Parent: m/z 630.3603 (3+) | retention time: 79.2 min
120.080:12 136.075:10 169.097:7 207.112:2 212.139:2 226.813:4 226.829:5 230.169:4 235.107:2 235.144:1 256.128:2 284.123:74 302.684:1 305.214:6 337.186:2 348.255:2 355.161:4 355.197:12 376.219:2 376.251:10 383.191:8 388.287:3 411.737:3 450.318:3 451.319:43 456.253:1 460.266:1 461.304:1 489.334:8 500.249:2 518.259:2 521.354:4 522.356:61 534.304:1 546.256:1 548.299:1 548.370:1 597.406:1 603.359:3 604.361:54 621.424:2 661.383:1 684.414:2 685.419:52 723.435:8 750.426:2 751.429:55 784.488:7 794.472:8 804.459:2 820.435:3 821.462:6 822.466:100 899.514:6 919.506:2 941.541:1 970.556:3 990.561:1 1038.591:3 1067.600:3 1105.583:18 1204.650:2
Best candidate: [TMTpro]-ALDFAPADVYAK[TMTpro] (high)
PTMs: a TMTpro tag on the N-terminus and a TMTpro tag on K12
Monoisotopic mass: 1888.0591 Da
Precursor mass error: -0.0 ppm
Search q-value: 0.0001
Source protein: Putative disulphide-isomerase (Bd1341, Q6MNB8)
Position in protein: 230-241
Protein's organism: Bdellovibrio bacteriovorus
Observed mass: 1888.059 Da
Residues the ladder does not order: none
Peak labels: 451.319 y1 +K[TMTpro] | 522.356 y2 +A | 685.419 y3 +Y | 784.488 y4 +V | 899.514 y5 +D | 970.556 y6 +A | 1067.600 y7 +P | 534.304 y7^2 | 376.251 b1 +[TMTpro]-A | 489.334 b2 +L | 604.361 b3 +D | 751.429 b4 +F | 822.466 b5 +A | 990.561 b7 +PA | 1105.583 b8 +D | 1204.650 b9 +V | 804.459 b5-18 | 348.255 a1 | 723.435 a4 | 794.472 a5 | 169.097 int(AP) | 207.112 int(YA-28) | 235.107 int(YA) | 284.123 int(PAD) | 355.161 int(APAD) | 383.191 int(PADV) | 546.256 int(PADVY) | 120.080 imm. F | 136.075 imm. Y | 305.214 intact tag

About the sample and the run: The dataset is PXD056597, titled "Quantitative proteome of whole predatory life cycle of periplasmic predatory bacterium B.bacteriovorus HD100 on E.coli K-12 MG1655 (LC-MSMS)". Sample: Bdellovibrio bacteriovorus HD100. The sample: strain: HD100 and K-12 MG1655; material: cell pellet; genotype: wild type; medium: Ca/HEPES buffer. Digestion protease: trypsin. Instrument: Orbitrap Fusion Lumos.